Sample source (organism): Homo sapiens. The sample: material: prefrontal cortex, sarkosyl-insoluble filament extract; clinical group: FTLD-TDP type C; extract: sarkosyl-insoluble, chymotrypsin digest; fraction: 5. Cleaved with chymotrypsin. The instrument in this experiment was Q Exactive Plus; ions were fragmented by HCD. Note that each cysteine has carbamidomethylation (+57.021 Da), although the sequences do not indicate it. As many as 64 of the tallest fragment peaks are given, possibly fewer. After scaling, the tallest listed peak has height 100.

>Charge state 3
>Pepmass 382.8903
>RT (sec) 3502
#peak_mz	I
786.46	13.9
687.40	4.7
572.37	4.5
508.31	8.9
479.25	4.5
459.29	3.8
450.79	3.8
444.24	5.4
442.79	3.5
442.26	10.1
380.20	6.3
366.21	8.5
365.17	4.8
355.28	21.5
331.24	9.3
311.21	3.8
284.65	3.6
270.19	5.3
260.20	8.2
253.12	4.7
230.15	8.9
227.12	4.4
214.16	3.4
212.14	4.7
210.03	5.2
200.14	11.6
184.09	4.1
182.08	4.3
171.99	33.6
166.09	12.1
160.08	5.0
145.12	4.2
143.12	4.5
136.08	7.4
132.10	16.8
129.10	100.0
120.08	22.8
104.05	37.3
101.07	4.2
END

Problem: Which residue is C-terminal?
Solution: Leucine or isoleucine, symbol L/I.

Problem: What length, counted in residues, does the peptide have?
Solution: Number of residues: 10.

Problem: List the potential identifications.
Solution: MTKVDLQAKL, probability 0.99

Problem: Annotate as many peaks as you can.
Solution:
- 101.07: Q immonium
- 104.05: M immonium
- 132.10: y1
- 230.15: y4^2
- 260.20: y2
- 331.24: y3
- 442.26: y4-17
- 444.24: b8^2
- 459.29: y4
- 508.31: y9^2
- 572.37: y5
- 687.40: y6
- 786.46: y7

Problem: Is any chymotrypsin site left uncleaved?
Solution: No cut occurred after L6, so the count is 1.

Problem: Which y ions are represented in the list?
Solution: y1, y2, y3, y4, y5, y6, y7 and y9.

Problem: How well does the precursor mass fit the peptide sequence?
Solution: Calculated m/z: 382.8899; error: +1.1 ppm.

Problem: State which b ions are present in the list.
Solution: b8.